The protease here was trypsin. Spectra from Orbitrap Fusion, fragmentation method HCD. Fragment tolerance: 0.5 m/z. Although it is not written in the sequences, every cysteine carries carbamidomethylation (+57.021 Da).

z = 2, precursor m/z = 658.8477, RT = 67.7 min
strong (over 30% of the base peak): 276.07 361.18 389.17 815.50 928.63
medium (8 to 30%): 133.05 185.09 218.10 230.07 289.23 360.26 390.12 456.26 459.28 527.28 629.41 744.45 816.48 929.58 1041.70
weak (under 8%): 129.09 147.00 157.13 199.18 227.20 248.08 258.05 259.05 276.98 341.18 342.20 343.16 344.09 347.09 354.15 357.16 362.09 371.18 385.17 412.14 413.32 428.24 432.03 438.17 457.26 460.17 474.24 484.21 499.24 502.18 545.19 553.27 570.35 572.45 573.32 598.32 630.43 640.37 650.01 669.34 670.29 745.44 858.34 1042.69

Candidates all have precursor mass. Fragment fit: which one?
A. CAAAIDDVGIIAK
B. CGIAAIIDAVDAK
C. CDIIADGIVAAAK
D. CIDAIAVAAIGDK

The answer is C, CDIIADGIVAAAK. Matched b and y ion counts: 3 for A, 3 for B, 16 for C and 7 for D.

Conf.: very high
Assigned peaks:
mz,ion
389.17,b3
276.07,b2
815.50,y9
928.63,y10
361.18,a3
744.45,y8
629.41,y7
360.26,y4
816.48,y9 isotope
459.28,y5
1041.70,y11
929.58,y10 isotope
133.05,a1
289.23,y3
218.10,y2
390.12,b3 isotope
343.16,y4-NH3
248.08,a2
474.24,a4
371.18,b3-H2O
502.18,b4
258.05,b2-H2O
147.00,y1
630.43,y7 isotope
650.01,precursor-H2O++
1042.69,y11 isotope
342.20,y4-H2O
484.21,b4-H2O
573.32,b5
572.45,y6
129.09,y1-H2O
858.34,b8